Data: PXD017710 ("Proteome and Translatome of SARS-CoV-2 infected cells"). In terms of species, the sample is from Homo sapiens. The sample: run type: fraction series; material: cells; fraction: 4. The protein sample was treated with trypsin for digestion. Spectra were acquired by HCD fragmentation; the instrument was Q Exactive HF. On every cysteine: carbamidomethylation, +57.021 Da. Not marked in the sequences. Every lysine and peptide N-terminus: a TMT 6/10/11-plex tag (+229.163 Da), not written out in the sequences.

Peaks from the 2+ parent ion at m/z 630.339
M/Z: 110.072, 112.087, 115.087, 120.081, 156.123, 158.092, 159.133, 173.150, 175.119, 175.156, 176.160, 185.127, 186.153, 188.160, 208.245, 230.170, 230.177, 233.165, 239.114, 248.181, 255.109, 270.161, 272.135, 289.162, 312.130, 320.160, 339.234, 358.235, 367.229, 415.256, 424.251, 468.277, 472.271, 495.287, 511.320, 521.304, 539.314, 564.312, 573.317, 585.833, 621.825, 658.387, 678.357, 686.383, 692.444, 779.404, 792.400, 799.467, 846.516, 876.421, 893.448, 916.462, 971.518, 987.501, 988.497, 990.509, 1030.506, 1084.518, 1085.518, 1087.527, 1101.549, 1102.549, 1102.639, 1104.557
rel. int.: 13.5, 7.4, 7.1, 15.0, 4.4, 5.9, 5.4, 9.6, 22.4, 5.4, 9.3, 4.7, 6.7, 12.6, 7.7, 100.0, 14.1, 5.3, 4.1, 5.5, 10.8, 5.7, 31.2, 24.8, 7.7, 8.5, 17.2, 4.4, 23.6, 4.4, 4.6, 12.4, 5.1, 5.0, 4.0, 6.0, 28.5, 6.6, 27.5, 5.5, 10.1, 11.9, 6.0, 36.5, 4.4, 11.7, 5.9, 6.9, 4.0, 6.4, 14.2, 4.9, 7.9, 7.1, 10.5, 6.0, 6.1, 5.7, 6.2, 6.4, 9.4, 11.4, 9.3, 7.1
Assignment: HTAFIGDRN
ID confidence: near certain, 99%
Molecular formula: C52[13C]4H87N16[15N]O16
Monoisotopic mass: 1258.6621 Da
Share of listed intensity explained: 55%
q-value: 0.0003
Protein: Phosphopantothenate--cysteine ligase (PPCS, Q9HAB8)
Neutral mass: 1258.663 Da
Residues the ladder does not order: G6-D7
Identified fragments: y2 = 289.162 | y7 = 792.400 | y8 = 893.448 | b1 = 367.229 | b2 = 468.277 | b3 = 539.314 | b4 = 686.383 | b5 = 799.467 | b7 = 971.518 | b8++ = 564.312 | y2-NH3 = 272.135 | y8-NH3 = 876.421 | b3-H2O = 521.304 | a1 = 339.234 | a3 = 511.320 | a4 = 658.387 | precursor-NH3++ = 621.825 | internal-TAF = 320.160 | imm. H = 110.072 | imm. R-NH3 = 112.087 | imm. F = 120.081 | intact tag = 230.170